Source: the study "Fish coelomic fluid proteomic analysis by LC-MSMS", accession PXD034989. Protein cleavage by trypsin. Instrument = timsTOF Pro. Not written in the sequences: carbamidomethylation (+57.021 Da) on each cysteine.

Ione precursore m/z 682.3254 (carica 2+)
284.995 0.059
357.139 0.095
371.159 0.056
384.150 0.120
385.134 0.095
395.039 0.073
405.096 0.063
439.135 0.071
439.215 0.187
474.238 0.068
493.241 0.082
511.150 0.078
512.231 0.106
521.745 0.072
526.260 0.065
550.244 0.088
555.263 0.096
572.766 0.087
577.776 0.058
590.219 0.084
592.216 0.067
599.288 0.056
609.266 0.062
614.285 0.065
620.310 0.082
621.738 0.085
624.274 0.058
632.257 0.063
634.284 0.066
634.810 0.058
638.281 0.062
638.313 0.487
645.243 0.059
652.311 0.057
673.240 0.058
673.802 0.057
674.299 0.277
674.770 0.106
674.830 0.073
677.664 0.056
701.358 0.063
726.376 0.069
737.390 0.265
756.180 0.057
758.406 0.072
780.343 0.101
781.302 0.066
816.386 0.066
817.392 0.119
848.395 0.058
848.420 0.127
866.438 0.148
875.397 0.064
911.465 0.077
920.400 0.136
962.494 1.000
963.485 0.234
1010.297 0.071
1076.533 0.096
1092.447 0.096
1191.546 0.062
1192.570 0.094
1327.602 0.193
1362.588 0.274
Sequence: TADNPQVAQYEK (prob. 0.99)
PTMs: none; Chemical formula: C58H90N16O22; Explained intensity: 39%; Source protein: Hypoxia up-regulated protein 1 (LOC113074649, A0A6P6N4F3); Precursor neutral mass: 1362.636 Da
Identified fragments:
384.15	b4-H2O+
385.13	b4-NH3+
439.22	y3+
550.24	y4-NH3+
609.27	b6-H2O+
620.31	y5-H2O+
638.31	y5+
673.80	parent-NH3++
737.39	y6+
780.34	b8-NH3+
848.42	y7-NH3+
962.49	y8+
1076.53	y9+
1191.55	y10+